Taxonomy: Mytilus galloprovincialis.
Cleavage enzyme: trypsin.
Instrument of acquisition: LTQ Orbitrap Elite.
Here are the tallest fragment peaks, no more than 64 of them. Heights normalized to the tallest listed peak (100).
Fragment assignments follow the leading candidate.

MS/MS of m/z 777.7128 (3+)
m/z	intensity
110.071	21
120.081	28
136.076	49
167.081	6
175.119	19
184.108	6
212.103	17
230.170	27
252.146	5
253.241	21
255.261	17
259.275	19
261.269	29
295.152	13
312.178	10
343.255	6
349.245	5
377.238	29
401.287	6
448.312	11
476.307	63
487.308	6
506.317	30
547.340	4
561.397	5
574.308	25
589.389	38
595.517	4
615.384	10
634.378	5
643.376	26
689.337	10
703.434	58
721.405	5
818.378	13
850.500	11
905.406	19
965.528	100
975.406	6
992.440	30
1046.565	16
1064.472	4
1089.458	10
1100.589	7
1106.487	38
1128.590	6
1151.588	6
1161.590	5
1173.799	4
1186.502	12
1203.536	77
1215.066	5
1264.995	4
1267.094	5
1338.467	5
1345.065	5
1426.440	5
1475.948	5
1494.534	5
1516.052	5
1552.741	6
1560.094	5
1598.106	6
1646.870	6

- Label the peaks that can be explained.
  175.12 (y(1) +R) | 312.18 (y(2) +H) | 574.31 (y(4) +YV) | 689.34 (y(5) +D) | 818.38 (y(6) +E) | 905.41 (y(7) +S) | 992.44 (y(8) +S) | 1106.49 (y(9) +N) | 1203.54 (y(10) +P) | 377.24 (b(1) +[TMT6plex]-F) | 476.31 (b(2) +V) | 589.39 (b(3) +I) | 703.43 (b(4) +N) | 850.50 (b(5) +F) | 965.53 (b(6) +D) | 1128.59 (b(7) +Y) | 295.15 (y(2)-NH3) | 975.41 (y(8)-NH3) | 1089.46 (y(9)-NH3) | 1186.50 (y(10)-NH3) | 349.25 (a(1)) | 448.31 (a(2)) | 561.40 (a(3)) | 1100.59 (a(7)) | 184.11 (int(PN-CO)) | 212.10 (int(PN)) | 110.07 (imm(H)) | 120.08 (imm(F)) | 136.08 (imm(Y)) | 230.17 (intact tag)

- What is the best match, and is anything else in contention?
  [TMT6plex]-FVINFDYPNSSEDYVHR - 99%

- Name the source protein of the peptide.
  RNA helicase (AM593_04295, A0A3L5TU64), residues 460 to 476; it is shared, with other genes numbering 3.

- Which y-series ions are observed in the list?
  y1, y2, y4, y5, y6, y7, y8, y9 and y10.

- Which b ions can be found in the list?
  b1, b2, b3, b4, b5, b6 and b7.

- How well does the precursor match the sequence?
  That is an error of -0.2 ppm, since the calculated m/z is 777.7130.